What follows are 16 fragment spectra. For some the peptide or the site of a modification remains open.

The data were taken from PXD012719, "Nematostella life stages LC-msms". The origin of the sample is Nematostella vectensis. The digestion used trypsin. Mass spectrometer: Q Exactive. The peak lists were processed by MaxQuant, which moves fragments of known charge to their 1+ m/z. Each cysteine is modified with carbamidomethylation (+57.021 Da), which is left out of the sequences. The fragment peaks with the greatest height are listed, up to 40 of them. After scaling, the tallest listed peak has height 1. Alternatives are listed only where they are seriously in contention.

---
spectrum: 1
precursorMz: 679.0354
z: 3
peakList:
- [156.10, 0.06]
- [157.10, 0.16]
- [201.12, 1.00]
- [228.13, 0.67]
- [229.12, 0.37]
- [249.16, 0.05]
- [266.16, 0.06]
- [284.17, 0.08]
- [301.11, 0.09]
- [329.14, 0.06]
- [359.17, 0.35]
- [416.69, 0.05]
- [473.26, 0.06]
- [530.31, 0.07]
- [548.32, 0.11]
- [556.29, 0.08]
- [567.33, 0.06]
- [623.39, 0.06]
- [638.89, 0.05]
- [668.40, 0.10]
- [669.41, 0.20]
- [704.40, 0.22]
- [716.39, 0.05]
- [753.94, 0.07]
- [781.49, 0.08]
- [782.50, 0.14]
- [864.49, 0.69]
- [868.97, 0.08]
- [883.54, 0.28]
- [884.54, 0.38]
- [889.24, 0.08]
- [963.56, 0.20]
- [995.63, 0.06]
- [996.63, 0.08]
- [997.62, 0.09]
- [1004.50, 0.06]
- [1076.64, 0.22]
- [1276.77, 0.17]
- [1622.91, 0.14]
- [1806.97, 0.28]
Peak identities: a2 201.12, b2 229.12, internal AND 301.11, internal NDV 329.14, y9-NH3^2 530.31, y4 548.32, y11^2 638.89, y12^2 704.40, y13^2 753.94, y7 864.49, y8 963.56, y9 1076.64, y11 1276.77, y16 1806.97
Shortlist:
1. DLANDVMSLLVSTKPYIR [good, 90%]
Formula: C90H151N23O28S
Calculated mass: 2034.0820 Da
Explained intensity: 50%
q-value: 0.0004
Order not fixed by the main ion series: D1-L2, A3-D5, S8-L9, S12-K14, P15-R18

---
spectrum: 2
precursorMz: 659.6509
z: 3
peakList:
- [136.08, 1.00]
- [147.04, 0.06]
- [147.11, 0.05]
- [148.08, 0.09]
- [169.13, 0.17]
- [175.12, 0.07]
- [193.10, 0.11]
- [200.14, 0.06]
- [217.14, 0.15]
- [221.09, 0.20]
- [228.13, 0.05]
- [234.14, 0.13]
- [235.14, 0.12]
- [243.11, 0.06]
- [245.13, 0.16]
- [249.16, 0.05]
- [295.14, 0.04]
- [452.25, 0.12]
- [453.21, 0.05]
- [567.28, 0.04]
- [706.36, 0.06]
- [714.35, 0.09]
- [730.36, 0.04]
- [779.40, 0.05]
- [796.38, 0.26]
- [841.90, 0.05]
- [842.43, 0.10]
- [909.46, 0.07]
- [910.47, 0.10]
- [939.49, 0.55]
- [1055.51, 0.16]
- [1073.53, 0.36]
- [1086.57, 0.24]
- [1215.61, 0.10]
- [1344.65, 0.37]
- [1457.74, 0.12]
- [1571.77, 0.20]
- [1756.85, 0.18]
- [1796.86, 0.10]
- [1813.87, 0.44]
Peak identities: immonium Y 136.08, y1 147.11, a2 193.10, internal NL-CO 200.14, b2 221.09, internal NL 228.13, y2 234.14, internal QN 243.11, y4 452.25, y5 567.28, internal PKFDFA 706.36, y6 714.35, y14-NH3^2 841.90, y7 842.43, y8 939.49, y9 1086.57, y10 1215.61, y11 1344.65, y12 1457.74, y13 1571.77, y15 1756.85, y16-NH3 1796.86, y16 1813.87
Shortlist:
1. YGGQNLEEFPKFDFASK [firm, 99%]
Formula: C92H129N21O28
Calculated mass: 1975.9316 Da
Explained intensity: 69%
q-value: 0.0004
Order not fixed by the main ion series: G3-Q4, F14-A15

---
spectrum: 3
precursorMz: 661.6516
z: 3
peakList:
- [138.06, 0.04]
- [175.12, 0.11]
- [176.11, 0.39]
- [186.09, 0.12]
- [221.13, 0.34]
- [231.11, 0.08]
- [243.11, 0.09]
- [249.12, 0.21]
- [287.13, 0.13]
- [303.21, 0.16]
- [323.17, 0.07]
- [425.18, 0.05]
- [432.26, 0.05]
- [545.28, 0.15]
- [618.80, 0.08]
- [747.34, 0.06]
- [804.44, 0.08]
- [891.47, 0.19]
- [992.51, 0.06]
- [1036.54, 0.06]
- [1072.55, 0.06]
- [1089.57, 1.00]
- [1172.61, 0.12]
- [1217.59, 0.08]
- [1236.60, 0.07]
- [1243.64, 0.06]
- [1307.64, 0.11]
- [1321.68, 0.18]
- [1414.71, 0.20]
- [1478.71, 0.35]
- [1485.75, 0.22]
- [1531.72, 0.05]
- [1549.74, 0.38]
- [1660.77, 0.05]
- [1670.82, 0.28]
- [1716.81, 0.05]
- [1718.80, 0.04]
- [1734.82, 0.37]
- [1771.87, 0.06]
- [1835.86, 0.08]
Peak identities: y1 175.12, internal GQ 186.09, a2 221.13, b2-H2O 231.11, internal AGN 243.11, b2 249.12, internal TGQ 287.13, y2 303.21, y3 432.26, y10^2 618.80, b8 747.34, y6 804.44, y7 891.47, y8 992.51, y9 1089.57, y10-CH4SO 1172.61, y10 1236.60, y11-CH4SO 1243.64, y11 1307.64, y13-CH4SO 1414.71, y13 1478.71, y14-CH4SO 1485.75, y14-H2O 1531.72, y14 1549.74, y15-NH3 1660.77, y16-CH4SO 1670.82, y16-H2O 1716.81, y16 1734.82, y17-CH4SO 1771.87, y17 1835.86
Shortlist:
1. FTGQAGNAM(+15.99)PTSCVLEKR [firm, 99%]
Formula: C82H135N25O28S2
Calculated mass: 1981.9350 Da
Explained intensity: 82%
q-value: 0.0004
Order not fixed by the main ion series: G3-Q4, G6-N7, C13-L15

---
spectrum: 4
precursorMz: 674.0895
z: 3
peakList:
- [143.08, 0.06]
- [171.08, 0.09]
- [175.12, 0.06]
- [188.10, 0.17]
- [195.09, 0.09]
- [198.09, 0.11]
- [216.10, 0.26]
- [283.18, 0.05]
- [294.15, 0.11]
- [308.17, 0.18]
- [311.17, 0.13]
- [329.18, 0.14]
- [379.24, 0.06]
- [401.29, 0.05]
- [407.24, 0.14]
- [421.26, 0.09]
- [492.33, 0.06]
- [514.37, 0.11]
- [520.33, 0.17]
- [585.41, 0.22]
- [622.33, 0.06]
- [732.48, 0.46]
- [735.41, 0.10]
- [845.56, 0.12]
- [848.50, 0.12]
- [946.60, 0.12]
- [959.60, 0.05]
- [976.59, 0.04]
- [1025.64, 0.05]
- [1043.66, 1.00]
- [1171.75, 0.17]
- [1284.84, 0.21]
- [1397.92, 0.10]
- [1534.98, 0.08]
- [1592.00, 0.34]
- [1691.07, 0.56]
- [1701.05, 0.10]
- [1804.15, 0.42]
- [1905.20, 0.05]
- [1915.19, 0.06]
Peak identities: y1 175.12, a2 188.10, internal GH 195.09, b2-H2O 198.09, b2 216.10, internal VGH 294.15, internal GHI 308.17, b3-H2O 311.17, b3 329.18, y3 401.29, internal IVGH 407.24, internal GHIL 421.26, internal HILK 492.33, y4 514.37, y5 585.41, b6 622.33, y6 732.48, b7 735.41, y7 845.56, b8 848.50, y8 946.60, b9 976.59, y9-H2O 1025.64, y9 1043.66, y10 1171.75, y11 1284.84, y12 1397.92, y13 1534.98, y14 1592.00, y15 1691.07, y16 1804.15, y17 1905.20
Shortlist:
1. NTIVGHILKPTIFALLLR selected as M+1 [good, 90%]
Formula: C96H163N25O22
Calculated mass: 2018.2405 Da
Explained intensity: 90%
Order not fixed by the main ion series: none

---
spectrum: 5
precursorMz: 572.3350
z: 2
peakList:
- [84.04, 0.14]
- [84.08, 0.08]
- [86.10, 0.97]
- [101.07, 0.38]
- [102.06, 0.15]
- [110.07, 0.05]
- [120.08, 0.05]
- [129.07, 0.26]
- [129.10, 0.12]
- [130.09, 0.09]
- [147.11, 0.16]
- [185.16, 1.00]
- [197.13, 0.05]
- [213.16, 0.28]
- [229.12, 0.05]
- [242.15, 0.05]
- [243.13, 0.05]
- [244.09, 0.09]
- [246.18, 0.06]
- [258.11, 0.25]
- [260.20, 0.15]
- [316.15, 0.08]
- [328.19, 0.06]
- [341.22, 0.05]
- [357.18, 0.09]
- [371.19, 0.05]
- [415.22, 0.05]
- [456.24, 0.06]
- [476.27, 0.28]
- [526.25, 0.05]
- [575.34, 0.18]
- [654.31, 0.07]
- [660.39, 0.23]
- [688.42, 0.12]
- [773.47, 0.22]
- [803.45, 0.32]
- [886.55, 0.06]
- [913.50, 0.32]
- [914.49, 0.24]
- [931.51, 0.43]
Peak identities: immonium E-H2O 84.04, immonium K-NH3 84.08, immonium L/I 86.10, a2 101.07, immonium E 102.06, b2 129.07, y1-H2O 129.10, y1-NH3 130.09, y1 147.11, y2 246.18, b3 258.11, internal SVE 316.15, internal VEV 328.19, b4 371.19, internal SVEV 415.22, y6 660.39, y7 773.47, y8 886.55
Shortlist:
1. GAELLSVEVVK [firm, 99%]
Formula: C51H90N12O17
Calculated mass: 1142.6547 Da
Explained intensity: 46%
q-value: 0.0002
Order not fixed by the main ion series: G1-A2, S6-V9

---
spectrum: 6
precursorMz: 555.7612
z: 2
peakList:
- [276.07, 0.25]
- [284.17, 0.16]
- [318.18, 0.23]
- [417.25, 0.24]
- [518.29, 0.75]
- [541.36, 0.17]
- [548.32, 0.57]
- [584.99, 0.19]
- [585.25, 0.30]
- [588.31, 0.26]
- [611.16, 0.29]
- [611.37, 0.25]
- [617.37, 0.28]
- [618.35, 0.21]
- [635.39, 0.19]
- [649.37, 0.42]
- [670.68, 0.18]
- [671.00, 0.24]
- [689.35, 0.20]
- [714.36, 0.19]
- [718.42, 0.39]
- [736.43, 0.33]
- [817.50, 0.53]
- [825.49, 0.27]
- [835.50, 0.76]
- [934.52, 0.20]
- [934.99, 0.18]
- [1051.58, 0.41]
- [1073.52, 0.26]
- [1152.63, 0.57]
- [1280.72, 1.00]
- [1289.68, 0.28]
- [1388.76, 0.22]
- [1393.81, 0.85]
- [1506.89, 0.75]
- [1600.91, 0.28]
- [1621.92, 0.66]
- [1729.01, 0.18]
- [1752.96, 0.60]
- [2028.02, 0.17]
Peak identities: none
Shortlist: unknown

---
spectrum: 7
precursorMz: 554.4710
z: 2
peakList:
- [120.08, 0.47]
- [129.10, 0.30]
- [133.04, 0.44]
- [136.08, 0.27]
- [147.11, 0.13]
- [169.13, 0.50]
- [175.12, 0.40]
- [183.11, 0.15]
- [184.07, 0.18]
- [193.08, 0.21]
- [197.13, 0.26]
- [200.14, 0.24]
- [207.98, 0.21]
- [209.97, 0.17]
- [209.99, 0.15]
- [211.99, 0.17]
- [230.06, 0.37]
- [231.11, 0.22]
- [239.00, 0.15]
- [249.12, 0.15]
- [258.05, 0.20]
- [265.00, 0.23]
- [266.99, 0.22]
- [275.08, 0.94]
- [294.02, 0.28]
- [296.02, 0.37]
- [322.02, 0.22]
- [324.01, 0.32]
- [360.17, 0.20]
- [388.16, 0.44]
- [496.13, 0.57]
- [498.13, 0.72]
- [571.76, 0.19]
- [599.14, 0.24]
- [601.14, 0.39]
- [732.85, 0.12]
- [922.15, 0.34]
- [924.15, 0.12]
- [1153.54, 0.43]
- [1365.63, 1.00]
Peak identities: none
Shortlist: none found

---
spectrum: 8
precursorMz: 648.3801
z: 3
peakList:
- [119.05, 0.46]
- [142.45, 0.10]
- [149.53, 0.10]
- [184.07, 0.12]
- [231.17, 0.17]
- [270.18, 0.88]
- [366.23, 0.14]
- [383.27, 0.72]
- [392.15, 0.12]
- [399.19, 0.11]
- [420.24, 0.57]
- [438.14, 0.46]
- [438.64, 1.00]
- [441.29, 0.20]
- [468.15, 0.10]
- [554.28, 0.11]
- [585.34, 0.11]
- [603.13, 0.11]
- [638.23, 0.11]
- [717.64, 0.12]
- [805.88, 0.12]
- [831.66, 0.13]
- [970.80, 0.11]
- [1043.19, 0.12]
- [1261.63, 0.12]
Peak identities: y7^2 420.24, b5 585.34
Shortlist:
1. WLAITLHLRYSTIVTR [speculative, 30%]

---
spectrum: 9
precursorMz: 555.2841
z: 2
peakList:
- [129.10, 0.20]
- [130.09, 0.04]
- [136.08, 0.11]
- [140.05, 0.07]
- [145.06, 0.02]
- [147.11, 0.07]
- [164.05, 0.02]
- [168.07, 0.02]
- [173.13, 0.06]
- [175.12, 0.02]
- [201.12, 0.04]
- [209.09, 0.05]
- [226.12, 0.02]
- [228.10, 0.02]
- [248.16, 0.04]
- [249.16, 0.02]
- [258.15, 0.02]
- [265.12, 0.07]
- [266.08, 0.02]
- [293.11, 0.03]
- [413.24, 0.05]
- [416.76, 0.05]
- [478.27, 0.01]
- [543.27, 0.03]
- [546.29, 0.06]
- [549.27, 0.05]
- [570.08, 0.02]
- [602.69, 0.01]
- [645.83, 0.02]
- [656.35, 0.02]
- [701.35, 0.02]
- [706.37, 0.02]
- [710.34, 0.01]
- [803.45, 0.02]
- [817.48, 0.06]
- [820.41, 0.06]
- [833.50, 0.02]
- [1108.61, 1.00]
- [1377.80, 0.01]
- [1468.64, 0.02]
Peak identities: none
Shortlist: unassigned

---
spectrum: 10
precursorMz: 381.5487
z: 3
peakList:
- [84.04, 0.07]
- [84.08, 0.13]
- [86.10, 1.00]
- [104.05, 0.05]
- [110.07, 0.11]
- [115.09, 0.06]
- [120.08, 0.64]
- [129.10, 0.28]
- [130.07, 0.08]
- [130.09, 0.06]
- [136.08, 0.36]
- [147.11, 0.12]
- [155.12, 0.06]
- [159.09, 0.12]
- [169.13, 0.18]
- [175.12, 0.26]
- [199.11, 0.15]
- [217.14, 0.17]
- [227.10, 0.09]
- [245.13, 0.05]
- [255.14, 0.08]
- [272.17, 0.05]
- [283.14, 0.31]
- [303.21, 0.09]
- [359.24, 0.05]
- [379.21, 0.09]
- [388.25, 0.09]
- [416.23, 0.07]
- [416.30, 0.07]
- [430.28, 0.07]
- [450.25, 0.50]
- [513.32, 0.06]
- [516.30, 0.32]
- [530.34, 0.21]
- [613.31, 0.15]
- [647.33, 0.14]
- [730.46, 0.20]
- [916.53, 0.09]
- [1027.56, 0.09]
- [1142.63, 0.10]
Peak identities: none
Shortlist: none found

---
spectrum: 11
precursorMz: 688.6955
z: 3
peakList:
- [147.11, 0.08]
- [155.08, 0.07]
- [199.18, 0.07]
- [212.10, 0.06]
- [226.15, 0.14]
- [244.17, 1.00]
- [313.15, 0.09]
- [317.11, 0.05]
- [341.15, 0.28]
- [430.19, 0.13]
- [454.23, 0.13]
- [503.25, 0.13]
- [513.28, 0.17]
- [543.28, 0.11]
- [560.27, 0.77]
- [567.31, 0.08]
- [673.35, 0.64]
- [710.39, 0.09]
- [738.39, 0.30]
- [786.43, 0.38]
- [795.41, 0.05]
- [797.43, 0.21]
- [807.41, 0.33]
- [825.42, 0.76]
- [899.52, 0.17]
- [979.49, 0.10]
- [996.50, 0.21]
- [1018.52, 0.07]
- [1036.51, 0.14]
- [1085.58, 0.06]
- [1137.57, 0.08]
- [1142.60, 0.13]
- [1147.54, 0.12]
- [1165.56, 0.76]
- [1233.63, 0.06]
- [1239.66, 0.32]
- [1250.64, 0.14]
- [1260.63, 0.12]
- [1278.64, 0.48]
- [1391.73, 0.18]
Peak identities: none
Shortlist: none found

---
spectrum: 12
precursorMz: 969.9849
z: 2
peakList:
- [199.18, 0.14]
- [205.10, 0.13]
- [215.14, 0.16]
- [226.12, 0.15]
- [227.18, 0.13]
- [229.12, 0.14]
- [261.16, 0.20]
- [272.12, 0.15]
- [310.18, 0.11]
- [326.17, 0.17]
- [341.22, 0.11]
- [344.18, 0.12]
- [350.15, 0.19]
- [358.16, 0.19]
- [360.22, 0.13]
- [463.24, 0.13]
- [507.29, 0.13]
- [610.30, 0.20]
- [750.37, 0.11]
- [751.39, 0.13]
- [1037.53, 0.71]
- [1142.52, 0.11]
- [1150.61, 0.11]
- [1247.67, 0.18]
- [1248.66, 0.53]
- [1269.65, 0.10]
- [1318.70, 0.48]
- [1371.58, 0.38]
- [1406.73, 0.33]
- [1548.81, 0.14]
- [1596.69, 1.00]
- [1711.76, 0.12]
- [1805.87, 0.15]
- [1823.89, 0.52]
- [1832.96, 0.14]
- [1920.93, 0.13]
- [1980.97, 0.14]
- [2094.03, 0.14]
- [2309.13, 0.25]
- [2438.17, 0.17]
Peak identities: b2 205.10, y2 310.18, y6 751.39, y9 1037.53, y10 1150.61, y12 1318.70
Shortlist:
1. GFVSDNPAISAQVENVYK selected as M+1 [good, 90%]
Formula: C86H132N22O29
Calculated mass: 1936.9531 Da
Explained intensity: 19%
Order not fixed by the main ion series: G1-F2, V3-N6, P7-A8, S10-Q12, V13-V16, Y17-K18

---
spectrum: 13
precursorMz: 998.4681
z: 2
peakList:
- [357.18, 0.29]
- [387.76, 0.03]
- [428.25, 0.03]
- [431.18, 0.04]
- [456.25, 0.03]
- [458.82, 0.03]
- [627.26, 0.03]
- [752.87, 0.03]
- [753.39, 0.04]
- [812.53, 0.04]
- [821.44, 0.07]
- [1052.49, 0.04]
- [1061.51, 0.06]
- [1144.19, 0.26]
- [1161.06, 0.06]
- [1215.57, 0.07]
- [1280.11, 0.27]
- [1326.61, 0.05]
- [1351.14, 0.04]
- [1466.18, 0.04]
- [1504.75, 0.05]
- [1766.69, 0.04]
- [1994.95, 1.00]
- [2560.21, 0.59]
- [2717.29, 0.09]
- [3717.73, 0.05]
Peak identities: none
Shortlist: not identified

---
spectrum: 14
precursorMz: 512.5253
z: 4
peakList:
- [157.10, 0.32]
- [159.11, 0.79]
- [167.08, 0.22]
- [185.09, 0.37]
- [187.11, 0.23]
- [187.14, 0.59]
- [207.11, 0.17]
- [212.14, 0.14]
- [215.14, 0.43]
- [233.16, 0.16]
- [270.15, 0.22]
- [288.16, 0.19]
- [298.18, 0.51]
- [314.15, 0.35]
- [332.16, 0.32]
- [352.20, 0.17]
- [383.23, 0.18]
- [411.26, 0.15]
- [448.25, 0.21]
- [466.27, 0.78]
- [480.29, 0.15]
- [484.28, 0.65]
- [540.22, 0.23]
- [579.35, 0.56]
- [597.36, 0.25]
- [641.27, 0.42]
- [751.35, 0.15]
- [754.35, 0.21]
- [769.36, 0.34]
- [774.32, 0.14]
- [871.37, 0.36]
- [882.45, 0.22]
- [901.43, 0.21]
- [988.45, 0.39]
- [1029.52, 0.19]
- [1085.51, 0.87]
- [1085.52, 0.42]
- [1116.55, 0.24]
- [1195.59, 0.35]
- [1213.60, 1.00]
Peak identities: none
Shortlist: not identified

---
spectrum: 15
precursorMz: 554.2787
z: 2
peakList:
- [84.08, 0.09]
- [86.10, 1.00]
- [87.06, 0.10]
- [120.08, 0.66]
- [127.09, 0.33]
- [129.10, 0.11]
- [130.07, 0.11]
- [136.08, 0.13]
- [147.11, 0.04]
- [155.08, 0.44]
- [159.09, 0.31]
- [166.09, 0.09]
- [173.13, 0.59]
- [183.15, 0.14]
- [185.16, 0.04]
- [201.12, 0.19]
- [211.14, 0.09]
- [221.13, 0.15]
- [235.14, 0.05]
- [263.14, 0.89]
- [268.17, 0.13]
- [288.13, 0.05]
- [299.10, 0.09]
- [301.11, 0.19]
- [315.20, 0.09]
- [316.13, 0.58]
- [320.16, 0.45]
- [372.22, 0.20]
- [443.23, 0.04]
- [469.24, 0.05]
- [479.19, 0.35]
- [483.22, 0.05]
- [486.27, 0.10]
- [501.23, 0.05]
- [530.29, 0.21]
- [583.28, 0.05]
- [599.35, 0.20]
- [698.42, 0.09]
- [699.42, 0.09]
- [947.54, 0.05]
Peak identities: none
Shortlist: none found

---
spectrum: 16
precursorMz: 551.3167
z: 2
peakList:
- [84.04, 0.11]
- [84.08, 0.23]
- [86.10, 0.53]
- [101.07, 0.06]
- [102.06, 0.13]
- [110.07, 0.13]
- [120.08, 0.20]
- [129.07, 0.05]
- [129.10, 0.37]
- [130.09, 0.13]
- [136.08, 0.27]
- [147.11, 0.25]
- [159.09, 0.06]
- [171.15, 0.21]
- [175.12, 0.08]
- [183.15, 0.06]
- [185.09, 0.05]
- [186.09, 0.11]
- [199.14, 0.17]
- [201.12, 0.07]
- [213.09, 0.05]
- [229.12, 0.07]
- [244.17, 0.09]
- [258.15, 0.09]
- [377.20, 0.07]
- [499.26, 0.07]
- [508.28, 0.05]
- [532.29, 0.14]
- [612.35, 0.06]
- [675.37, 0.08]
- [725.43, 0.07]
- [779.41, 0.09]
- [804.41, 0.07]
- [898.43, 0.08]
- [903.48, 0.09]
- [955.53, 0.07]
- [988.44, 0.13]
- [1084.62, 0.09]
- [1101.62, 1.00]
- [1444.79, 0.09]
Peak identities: immonium E-H2O 84.04, immonium K-NH3 84.08, immonium L/I 86.10, a1 101.07, immonium E 102.06, y1-H2O 129.10, y1-NH3 130.09, y1 147.11, y2-H2O 258.15, y3 377.20, b5 612.35, b6 725.43, b8 955.53, precursor 1101.62
Shortlist:
1. QRDLVLTEK [tentative, 55%]